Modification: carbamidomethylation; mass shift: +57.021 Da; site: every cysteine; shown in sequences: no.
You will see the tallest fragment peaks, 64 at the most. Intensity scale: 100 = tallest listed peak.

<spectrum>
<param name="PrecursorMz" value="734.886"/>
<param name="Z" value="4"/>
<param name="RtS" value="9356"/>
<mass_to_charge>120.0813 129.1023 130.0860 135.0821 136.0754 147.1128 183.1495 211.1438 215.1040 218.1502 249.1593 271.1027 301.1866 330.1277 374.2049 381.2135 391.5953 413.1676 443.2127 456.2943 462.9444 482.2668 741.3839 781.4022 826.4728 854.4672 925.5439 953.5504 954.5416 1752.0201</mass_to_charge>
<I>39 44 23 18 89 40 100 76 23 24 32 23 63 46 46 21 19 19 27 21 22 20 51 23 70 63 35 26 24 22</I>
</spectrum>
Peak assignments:
m/z 147.1128: y1
m/z 218.1502: y2
m/z 381.2135: y3
m/z 482.2668: y4
m/z 781.4022: y7
m/z 741.3839: b7
m/z 854.4672: b8
m/z 953.5504: b9
m/z 129.1023: y1-H2O
m/z 130.0860: y1-NH3
m/z 826.4728: a8
m/z 925.5439: a9
m/z 374.2049: internal-PIY
m/z 136.0754: Y immonium
Candidate peptides:
* GETRPISIVPIYIGYEHVMEVATYAK: 90%
Protein match: Glycerol-3-phosphate acyltransferase (plsB, B4EYR5); Protein's organism: Proteus mirabilis; Measured neutral mass: 2935.515 Da; Residues whose order the peaks leave open: G1-S7, P10-M19, E20-A22

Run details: Species in the dataset: Candida albicans and Proteus mirabilis HI4320. Conditions of this sample: strain: HI4320; medium: KBM cell culture medium; treatment: none (unconditioned medium); time: 5 h. Digestion of the proteins employed trypsin. Tandem mass spectra were obtained on Q Exactive HF.